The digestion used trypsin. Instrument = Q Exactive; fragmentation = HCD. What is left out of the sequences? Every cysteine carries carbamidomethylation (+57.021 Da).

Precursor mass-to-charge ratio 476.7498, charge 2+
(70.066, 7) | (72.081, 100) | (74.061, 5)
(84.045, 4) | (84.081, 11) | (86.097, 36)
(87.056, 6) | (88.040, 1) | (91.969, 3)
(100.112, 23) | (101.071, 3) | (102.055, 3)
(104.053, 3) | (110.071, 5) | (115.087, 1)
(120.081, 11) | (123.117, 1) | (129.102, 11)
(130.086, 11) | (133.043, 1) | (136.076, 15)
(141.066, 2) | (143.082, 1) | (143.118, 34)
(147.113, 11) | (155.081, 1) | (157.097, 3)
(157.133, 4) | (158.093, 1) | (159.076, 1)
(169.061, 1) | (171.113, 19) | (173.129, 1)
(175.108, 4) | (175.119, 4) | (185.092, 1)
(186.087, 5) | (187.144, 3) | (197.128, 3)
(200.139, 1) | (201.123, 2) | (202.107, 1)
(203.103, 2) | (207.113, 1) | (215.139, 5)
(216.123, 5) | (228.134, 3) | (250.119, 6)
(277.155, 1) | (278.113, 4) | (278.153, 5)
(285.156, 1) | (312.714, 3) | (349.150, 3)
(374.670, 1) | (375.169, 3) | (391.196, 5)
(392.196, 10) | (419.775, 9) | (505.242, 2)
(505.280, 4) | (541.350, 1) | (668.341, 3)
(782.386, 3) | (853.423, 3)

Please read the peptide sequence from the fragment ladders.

Precursor m/z = 476.7498, charge = 2+, neutral mass = 951.485 Da.

Reading from the C-terminal end, the y series starts at water plus a proton (19.018):
y1 147.113: +128.095 = K
y2 278.153: +131.040 = M
y3 392.196: +114.043 = N
y4 505.280: +113.084 = L/I
y5 668.341: +163.061 = Y
y6 782.386: +114.045 = N
y7 853.423: +71.037 = A
Subtracting the last y ion from MH+: 99.07 = V

The b ladder begins at 1.007 (a proton) and is read from the N-terminus:
b2 171.113: +170.106 = a gap consistent with A + V, or G + L/I
b3 285.156: +114.043 = N

It matches VANYLNMK, which is 951.485 Da by calculation. Note that the steps do not separate L from I.

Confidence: confident, 99%
Identified fragments: [(72.081, "imm(V)"), (84.081, "imm(K-NH3)"), (86.097, "imm(L/I)"), (87.056, "imm(N)"), (104.053, "imm(M)"), (129.102, "y1-H2O"), (130.086, "y1-NH3"), (136.076, "imm(Y)"), (143.118, "a2"), (147.113, "y1"), (158.093, "internal AN-CO"), (171.113, "b2"), (186.087, "internal AN"), (200.139, "internal LN-CO"), (228.134, "internal LN"), (250.119, "internal NY-CO"), (277.155, "internal YL"), (278.113, "internal NY"), (278.153, "y2"), (285.156, "b3"), (349.150, "internal ANY"), (375.169, "y3-NH3"), (391.196, "internal NYL"), (392.196, "y3"), (505.242, "internal NYLN"), (505.280, "y4"), (668.341, "y5"), (782.386, "y6"), (853.423, "y7")]